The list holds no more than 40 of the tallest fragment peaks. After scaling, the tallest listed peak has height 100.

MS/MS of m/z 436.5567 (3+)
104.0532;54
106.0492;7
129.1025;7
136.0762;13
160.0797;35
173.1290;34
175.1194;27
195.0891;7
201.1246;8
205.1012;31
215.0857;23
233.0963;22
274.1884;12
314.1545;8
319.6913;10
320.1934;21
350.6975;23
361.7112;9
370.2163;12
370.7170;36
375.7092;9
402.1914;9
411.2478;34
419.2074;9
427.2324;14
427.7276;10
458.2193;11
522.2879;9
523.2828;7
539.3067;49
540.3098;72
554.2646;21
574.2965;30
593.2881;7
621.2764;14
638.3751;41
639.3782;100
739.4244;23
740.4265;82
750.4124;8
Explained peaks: 175.12 (y1), 574.30 (y6), 458.22 (b4), 621.28 (b5), 593.29 (a5), 104.05 (imm. M), 136.08 (imm. Y)
Best candidate: RPGM[+15.9949]YIGSTGPR, probability 0.90
Modified residues: oxidation on M4 | Theoretical neutral mass: 1306.6452 Da | Error: +2.3 ppm | Matched intensity: 16% | Cleavages seen: 4 of 11 | Precursor neutral mass: 1306.648 Da | Order taken from the database: R1-M4, G7-P11

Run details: The sample is from Desulfofundulus sp. TPOSR. The sample: strain: TPOSR (DSM 110707); genome: GCF_011393055.1; material: cells; treatment: lactate (20 mM) as electron donor; time: mid-exponential phase. Digestion: trypsin. Instrument and fragmentation method: Orbitrap Exploris 480, HCD.